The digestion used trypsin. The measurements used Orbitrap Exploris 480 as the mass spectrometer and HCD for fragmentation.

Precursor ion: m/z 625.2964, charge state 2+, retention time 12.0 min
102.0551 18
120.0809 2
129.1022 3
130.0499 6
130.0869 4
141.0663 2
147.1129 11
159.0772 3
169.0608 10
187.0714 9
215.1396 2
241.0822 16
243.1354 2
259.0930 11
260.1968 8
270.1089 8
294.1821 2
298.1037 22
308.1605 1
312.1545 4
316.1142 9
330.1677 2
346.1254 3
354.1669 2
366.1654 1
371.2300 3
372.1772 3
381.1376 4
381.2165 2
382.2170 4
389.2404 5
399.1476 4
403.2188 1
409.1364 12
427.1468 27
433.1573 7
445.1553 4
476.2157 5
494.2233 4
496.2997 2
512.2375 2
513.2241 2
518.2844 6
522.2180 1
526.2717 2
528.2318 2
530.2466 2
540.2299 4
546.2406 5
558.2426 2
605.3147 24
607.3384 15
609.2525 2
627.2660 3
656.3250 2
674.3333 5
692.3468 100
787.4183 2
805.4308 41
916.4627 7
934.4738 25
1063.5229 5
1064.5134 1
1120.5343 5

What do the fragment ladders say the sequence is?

The precursor at m/z 625.2964, charge 2+, has a neutral mass of 1248.578 Da.

y ladder as read from the C-terminus, with water plus a proton (19.018) as the base:
y1 147.1129: +128.0951 = K
y2 260.1968: +113.0839 = L/I
y3 389.2404: +129.0436 = E
y4 518.2844: +129.0440 = E
y5 605.3147: +87.0303 = S
y6 692.3468: +87.0321 = S
y7 805.4308: +113.0840 = L/I
y8 934.4738: +129.0430 = E
y9 1063.5229: +129.0491 = E
y10 1120.5343: +57.0114 = G
Last y -> MH+ (whole peptide): 129.05 = E

With a proton (1.007) as the starting point, the b ladder from the N-terminus reads:
b? 187.0714: +186.0641 = a gap, perhaps W, or A + D, or E + G
b? 316.1142: +129.0428 = E
b? 445.1553: +129.0411 = E
b? 558.2426: +113.0873 = L/I

Matched peptide: EGEELSSEEIK. Calculated mass: 1248.572 Da. The steps do not tell L from I, so the letters chosen there are not shown by the ladders.

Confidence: 99%
Fragment matches: 102.0551 a1, 129.1022 y1-H2O, 130.0869 y1-NH3, 147.1129 y1, 159.0772 a2, 169.0608 b2-H2O, 187.0714 b2, 215.1396 int EL-CO, 241.0822 int EE-H2O, 243.1354 int EL, 259.0930 int EE, 260.1968 y2, 298.1037 b3-H2O, 312.1545 int ELS-H2O, 316.1142 b3, 330.1677 int ELS, 346.1254 int SEE, 354.1669 int EEL-H2O, 371.2300 y3-H2O, 372.1772 int EEL, 389.2404 y3, 403.2188 y7++, 427.1468 b4-H2O, 433.1573 int SSEE, 445.1553 b4, 518.2844 y4, 530.2466 a5, 540.2299 b5-H2O, 558.2426 b5, 605.3147 y5, 627.2660 b6-H2O, 674.3333 y6-H2O, 692.3468 y6, 787.4183 y7-H2O, 805.4308 y7, 916.4627 y8-H2O, 934.4738 y8, 1063.5229 y9, 1120.5343 y10